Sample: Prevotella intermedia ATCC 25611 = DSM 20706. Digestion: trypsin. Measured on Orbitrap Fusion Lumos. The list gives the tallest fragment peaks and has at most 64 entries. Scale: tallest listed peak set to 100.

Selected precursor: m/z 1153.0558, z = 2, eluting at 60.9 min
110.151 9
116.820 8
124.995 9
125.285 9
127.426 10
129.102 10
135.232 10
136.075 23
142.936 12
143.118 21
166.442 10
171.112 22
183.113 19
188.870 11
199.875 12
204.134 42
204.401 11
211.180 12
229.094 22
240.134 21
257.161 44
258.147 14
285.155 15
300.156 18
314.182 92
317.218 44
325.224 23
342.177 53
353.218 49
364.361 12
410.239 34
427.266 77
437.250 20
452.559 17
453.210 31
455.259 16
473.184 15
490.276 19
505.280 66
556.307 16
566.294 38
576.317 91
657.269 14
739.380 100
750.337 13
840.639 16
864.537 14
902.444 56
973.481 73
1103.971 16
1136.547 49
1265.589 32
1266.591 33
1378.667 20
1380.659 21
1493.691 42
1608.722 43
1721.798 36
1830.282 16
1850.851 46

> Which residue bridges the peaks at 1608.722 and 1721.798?
The difference is 113.076, which corresponds to leucine or isoleucine (L/I), residue mass 113.084.

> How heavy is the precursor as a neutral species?
Result 2304.097 Da; calc: (m/z − 1.00728) × 2.

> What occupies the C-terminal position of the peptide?
K, lysine.

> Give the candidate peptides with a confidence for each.
  GGGLGIELDDLEYAYYAGMLGK - secure, 99%

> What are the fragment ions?
129.10: y1-H2O | 136.08: imm. Y | 143.12: int(GL-CO) | 171.11: int(GL) | 204.13: y2 | 257.16: a4 | 285.16: b4 | 300.16: int(GIE) | 314.18: a5 | 317.22: y3 | 342.18: b5 | 427.27: a6 | 437.25: b6-H2O | 455.26: b6 | 473.18: int(ELDD) | 505.28: y5 | 566.29: b7-H2O | 576.32: y6 | 739.38: y7 | 902.44: y8 | 973.48: y9 | 1136.55: y10 | 1265.59: y11 | 1266.59: y11 M+1 | 1378.67: y12 | 1493.69: y13 | 1608.72: y14 | 1721.80: y15 | 1850.85: y16

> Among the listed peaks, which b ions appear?
b4, b5 and b6.

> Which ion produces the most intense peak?
The peak at m/z 739.380 belongs to y7, i.e. the last 7 residues (YAGMLGK), charge 1+.

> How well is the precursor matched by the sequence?
The calculated m/z equals 1153.0565; accordingly, the error equals -0.6 ppm.